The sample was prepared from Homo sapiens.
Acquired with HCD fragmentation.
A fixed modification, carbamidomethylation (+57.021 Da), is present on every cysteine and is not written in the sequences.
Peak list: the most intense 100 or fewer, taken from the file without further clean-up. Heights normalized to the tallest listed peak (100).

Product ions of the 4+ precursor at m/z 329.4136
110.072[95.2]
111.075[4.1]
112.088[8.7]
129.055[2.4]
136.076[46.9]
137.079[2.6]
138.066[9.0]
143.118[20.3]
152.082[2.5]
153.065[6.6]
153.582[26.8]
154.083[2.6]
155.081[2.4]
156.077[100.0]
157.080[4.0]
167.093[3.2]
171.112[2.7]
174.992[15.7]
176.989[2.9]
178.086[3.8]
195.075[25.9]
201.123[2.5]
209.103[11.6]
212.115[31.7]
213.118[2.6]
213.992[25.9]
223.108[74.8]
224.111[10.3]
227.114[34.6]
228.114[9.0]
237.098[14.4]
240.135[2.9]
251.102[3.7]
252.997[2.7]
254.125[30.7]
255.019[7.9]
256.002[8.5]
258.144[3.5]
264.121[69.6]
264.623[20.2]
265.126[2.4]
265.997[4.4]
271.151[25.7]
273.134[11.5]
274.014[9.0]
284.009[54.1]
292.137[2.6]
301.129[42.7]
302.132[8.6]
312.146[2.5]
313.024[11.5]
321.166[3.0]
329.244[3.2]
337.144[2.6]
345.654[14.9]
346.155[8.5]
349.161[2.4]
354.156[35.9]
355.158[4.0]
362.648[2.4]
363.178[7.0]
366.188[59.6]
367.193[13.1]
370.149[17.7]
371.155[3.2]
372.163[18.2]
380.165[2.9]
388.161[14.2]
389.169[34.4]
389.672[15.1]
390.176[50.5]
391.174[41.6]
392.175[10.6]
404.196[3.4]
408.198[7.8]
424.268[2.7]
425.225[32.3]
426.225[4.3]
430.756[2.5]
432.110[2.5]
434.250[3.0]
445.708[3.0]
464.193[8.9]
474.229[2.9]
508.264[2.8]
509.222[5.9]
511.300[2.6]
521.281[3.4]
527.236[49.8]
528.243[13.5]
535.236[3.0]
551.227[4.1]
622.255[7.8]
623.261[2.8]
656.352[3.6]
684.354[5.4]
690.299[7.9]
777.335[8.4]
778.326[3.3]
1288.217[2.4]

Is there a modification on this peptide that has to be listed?
The answer is no.

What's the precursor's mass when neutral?
The m/z less the proton mass (1.00728), all multiplied by 4, is 1313.625 Da.

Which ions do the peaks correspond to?
  156.077 y(1)
  110.072 Imm-H
  223.108 int. SY-CO
  264.121 y(4)²⁺
  390.176 y(3)
  527.236 y(4)
  136.076 Imm-Y
  301.129 int. YH
  227.114 y(2)
  389.169 y(6)²⁺
  425.225 b(4)
  254.125 b(2)-NH3
  271.151 b(2)
  143.118 int. GL-CO
  264.623 y(4)²⁺+i
  370.149 int. SYH-H2O
  389.672 y(6)²⁺+i
  345.654 y(5)²⁺
  388.161 int. SYH
  528.243 y(4)+i
  209.103 y(2)-H2O
  273.134 int. YH-CO
  224.111 int. SY-CO+i
  228.114 y(2)+i
  138.066 y(1)-H2O
  464.193 int. YHY
  112.088 Imm-R-NH3
  302.132 int. YH+i
  346.155 y(5)²⁺+i
  777.335 y(6)
  690.299 y(5)
  408.198 b(4)-NH3
  509.222 y(4)-H2O
  426.225 b(4)+i
  551.227 int. SYHY
  111.075 Imm-H+i
  157.080 y(1)+i
  251.102 int. SY
  258.144 int. GLS
  521.281 b(5)-NH3
  371.155 int. SYH-H2O+i
  445.708 y(7)²⁺
  240.135 int. GLS-H2O
  380.165 y(6)-H2O²⁺
  424.268 int. RPGL
  171.112 int. GL
  137.079 Imm-Y+i
  201.123 int. LS
  155.081 int. PG
  265.126 y(4)²⁺+2i

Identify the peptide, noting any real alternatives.
1. NRPGLSYHYAH | confident, 99%

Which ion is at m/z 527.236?
Peak at m/z 527.236, assigned y(4): the last 4 residues (HYAH), charge 1+.

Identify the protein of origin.
Zinc finger protein ubi-d4 (DPF2, Q92785), residues 220 to 230 (other genes whose proteins hold it: 1).